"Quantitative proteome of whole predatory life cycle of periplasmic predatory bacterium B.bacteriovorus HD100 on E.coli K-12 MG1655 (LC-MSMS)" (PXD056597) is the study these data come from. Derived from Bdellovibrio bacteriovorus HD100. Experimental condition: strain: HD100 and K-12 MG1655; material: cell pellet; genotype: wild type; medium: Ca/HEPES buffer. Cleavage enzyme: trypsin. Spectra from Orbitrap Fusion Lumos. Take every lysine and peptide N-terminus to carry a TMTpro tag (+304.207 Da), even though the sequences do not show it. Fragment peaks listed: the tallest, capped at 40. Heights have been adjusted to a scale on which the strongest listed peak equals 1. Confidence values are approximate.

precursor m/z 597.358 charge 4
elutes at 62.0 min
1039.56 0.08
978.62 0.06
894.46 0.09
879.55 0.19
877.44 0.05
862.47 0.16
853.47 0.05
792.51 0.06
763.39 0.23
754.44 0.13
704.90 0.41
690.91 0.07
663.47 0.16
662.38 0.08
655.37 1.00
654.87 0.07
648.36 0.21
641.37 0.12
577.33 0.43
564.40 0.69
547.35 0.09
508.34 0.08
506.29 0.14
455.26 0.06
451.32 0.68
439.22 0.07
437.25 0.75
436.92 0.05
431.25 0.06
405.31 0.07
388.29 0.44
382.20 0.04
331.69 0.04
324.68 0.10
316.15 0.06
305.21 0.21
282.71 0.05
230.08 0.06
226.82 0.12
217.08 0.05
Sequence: SGGAADNKVVSEVIK
Probability: 99%
Lower-ranked matches: none
Modified residues: only the fixed ones
Theoretical neutral mass: 2385.4049 Da
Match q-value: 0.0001
From protein: Glutamyl-tRNA amidotransferase (Bd0240, Q6MR59)
Protein's organism: Bdellovibrio bacteriovorus
Precursor neutral mass: 2385.403 Da
Assigned peaks: y1 451.32; y2 564.40; y2 2+ 282.71; y3 663.47; y4 792.51; y5 879.55; y6 978.62; b3 506.29; b4 577.33; b5 648.36; b6 763.39; b7 877.44; b8 2+ 655.37; b9 2+ 704.90; b10 2+ 754.44; b12 2+ 862.47; b12-H2O 2+ 853.47; internal SE 217.08; internal DN 230.08; internal VSE 316.15; internal NK 547.35; internal DNK 662.38; tag ion 305.21